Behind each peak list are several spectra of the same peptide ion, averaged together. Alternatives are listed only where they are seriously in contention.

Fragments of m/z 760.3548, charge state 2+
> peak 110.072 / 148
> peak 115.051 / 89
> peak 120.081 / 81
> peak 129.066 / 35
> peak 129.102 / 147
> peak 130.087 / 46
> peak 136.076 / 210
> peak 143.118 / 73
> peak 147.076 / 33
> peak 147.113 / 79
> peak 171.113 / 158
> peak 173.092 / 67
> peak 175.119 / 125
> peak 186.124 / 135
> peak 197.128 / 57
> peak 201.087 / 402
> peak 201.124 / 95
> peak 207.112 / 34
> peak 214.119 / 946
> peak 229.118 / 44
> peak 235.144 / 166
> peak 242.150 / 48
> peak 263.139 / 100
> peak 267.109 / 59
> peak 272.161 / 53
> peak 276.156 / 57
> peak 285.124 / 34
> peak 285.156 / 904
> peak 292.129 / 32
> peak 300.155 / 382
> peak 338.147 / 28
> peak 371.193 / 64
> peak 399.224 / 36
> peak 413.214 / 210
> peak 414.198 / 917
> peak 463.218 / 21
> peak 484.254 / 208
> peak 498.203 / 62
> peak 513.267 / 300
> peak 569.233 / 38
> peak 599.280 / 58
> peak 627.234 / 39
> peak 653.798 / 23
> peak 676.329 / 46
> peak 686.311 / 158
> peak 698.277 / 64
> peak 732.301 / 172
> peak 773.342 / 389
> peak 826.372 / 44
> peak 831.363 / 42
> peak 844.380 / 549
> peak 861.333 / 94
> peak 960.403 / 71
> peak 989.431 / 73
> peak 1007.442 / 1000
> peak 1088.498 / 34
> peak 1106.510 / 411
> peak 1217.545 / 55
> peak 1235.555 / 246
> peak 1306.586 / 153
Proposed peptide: [+43.0058]-AVAEVYASSDAHEK (prob. 99%)
Mods: carbamylation on the N-terminus
Formula: C64H98N18O25
Share of listed intensity explained: 89%
Protein: Catalase-peroxidase (katG, P13029)
Species: Escherichia coli
Order not shown by the fragments: none
Explained peaks: 110.072 imm H, 115.051 b1, 129.102 y1-H2O, 130.087 y1-NH3, 136.076 imm Y, 143.118 VA-CO internal, 147.113 y1, 171.113 VA internal, 173.092 AE-CO internal, 186.124 a2, 201.087 AE internal, 201.124 EV-CO internal, 214.119 b2, 229.118 EV internal, 235.144 VY-CO internal, 263.139 VY internal, 267.109 HE internal, 276.156 y2, 285.156 b3, 300.155 VAE internal, 338.147 AHE internal, 399.224 VAEV internal, 413.214 y3, 414.198 b4, 463.218 AEVY internal, 484.254 y4, 513.267 b5, 599.280 y5, 653.798 y12(2+), 676.329 b6, 686.311 y6, 773.342 y7, 826.372 y8-H2O, 844.380 y8, 989.431 y9-H2O, 1007.442 y9, 1088.498 y10-H2O, 1106.510 y10, 1217.545 y11-H2O, 1235.555 y11, 1306.586 y12

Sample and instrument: Sample origin: Escherichia coli. Ions fragmented via HCD.